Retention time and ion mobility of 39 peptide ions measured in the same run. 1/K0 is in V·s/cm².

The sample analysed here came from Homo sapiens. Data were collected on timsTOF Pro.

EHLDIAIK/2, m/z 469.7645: 35.4 min, 1/K0 0.850
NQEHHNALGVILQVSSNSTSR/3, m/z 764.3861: 49.8 min, 1/K0 1.034
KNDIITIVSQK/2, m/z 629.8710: 42.3 min, 1/K0 0.914
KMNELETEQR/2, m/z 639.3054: 18.0 min, 1/K0 0.935
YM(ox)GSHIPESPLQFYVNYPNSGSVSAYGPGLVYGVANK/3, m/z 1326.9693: 89.5 min, 1/K0 1.200
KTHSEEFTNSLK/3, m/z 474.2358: 19.4 min, 1/K0 0.805
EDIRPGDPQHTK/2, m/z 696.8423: 16.0 min, 1/K0 0.957
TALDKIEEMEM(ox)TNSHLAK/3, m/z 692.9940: 52.3 min, 1/K0 0.958
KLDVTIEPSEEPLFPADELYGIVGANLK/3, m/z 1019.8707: 102.1 min, 1/K0 1.025
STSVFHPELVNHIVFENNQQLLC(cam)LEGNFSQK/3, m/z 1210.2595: 87.5 min, 1/K0 1.152
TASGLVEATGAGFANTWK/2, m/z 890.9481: 66.6 min, 1/K0 1.226
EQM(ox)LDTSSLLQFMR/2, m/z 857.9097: 85.2 min, 1/K0 1.092
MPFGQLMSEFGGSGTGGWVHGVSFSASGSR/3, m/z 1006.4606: 93.6 min, 1/K0 1.079
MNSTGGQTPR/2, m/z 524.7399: 4.8 min, 1/K0 0.845
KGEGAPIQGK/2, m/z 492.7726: 0.8 min, 1/K0 0.820
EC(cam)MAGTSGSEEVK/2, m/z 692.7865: 23.1 min, 1/K0 0.963
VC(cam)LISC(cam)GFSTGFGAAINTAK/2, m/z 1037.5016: 78.4 min, 1/K0 1.217
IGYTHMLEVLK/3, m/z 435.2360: 58.4 min, 1/K0 0.808
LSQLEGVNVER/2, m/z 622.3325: 41.3 min, 1/K0 0.925
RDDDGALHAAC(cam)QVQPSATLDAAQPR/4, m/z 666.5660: 46.5 min, 1/K0 0.965
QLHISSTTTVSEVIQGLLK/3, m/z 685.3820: 90.2 min, 1/K0 0.890
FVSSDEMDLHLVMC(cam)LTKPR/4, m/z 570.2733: 74.6 min, 1/K0 0.880
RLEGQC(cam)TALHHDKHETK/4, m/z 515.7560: 2.6 min, 1/K0 0.798
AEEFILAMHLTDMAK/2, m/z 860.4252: 78.2 min, 1/K0 1.159
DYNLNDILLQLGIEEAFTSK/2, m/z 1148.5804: 110.4 min, 1/K0 1.277
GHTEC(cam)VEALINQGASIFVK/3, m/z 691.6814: 80.4 min, 1/K0 0.895
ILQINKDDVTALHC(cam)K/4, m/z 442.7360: 42.6 min, 1/K0 0.781
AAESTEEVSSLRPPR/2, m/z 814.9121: 35.1 min, 1/K0 1.084
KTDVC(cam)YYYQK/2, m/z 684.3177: 26.5 min, 1/K0 0.995
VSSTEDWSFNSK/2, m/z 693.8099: 42.7 min, 1/K0 0.968
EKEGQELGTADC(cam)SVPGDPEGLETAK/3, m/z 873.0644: 48.0 min, 1/K0 0.975
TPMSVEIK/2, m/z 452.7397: 35.8 min, 1/K0 0.825
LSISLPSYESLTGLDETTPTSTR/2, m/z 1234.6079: 87.6 min, 1/K0 1.310
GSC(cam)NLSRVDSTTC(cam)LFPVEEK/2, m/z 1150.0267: 67.3 min, 1/K0 1.257
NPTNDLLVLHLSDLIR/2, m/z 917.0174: 90.9 min, 1/K0 1.167
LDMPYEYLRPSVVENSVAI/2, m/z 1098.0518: 92.3 min, 1/K0 1.229
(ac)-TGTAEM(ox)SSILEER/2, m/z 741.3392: 31.8 min, 1/K0 0.982
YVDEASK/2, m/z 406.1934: 1.8 min, 1/K0 0.758
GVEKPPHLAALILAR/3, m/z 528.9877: 54.7 min, 1/K0 0.915